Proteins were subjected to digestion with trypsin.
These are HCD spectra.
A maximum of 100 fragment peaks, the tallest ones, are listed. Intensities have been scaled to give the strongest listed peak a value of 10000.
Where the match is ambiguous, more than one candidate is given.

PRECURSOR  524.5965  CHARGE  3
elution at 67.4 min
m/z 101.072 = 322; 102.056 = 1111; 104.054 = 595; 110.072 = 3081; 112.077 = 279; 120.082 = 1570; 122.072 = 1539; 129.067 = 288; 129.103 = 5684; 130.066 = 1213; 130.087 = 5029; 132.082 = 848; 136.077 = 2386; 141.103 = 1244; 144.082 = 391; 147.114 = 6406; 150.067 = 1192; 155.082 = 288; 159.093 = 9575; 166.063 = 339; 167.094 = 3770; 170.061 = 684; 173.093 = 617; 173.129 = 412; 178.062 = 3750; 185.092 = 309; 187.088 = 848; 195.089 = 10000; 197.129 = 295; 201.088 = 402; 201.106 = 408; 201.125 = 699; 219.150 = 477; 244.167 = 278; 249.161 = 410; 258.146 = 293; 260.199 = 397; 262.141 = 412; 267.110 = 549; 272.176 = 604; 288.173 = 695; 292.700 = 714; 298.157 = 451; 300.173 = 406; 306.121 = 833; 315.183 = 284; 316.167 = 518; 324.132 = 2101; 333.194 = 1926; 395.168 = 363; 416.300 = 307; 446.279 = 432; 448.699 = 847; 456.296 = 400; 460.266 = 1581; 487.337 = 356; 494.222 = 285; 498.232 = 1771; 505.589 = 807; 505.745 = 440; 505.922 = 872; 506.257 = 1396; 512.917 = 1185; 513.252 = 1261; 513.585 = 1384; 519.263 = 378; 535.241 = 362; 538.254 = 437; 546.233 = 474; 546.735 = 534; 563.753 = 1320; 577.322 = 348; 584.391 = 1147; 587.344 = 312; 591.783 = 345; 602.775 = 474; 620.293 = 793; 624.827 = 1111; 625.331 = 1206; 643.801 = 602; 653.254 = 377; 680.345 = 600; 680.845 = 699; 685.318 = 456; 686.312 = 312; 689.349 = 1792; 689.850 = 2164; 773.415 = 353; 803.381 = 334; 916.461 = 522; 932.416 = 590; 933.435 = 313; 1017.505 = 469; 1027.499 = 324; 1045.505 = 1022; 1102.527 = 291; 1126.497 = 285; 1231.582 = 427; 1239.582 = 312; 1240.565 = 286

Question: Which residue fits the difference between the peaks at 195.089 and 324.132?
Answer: Taking the difference yields 129.043, in agreement with glutamate (E), residue mass 129.043.

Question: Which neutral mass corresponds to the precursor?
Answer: Multiplying (m/z − 1.00728) by 3 gives a neutral mass of 1570.768 Da.

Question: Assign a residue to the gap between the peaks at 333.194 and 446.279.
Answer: Spacing 113.085 -> leucine or isoleucine (L/I), residue mass 113.084.

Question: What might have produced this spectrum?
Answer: GHEAEESRVMLWK
How sure: 99%

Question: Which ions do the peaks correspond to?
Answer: y(1) (147.114); y(2) (333.194); y(3) (446.279); y(4) (577.322); y(7) 2+ (460.266); y(10) 2+ (624.827); y(11) 2+ (689.349); y(12) 3+ (505.589); b(2) (195.089); b(3) (324.132); b(4) (395.168); b(6) (653.254); b(8) 2+ (448.699); b(9) 2+ (498.232); b(10) (1126.497); b(10) 2+ (563.753); b(11) (1239.582); b(11) 2+ (620.293); y(1)-H2O (129.103); y(1)-NH3 (130.087); y(2)-H2O (315.183); y(2)-NH3 (316.167); y(11)-H2O 2+ (680.345); b(3)-H2O (306.121); a(2) (167.094); int EA-CO (173.093); int EA (201.088); int HE (267.110); int LW-CO (272.176); int LW (300.173); imm(E) (102.056); imm(M) (104.054); imm(H) (110.072); imm(W) (159.093); y(12) 3+ 13C (505.922); y(12) 3+ 13C2 (506.257); y(10) 2+ 13C (625.331); y(11)-H2O 2+ 13C (680.845); y(11) 2+ 13C (689.850)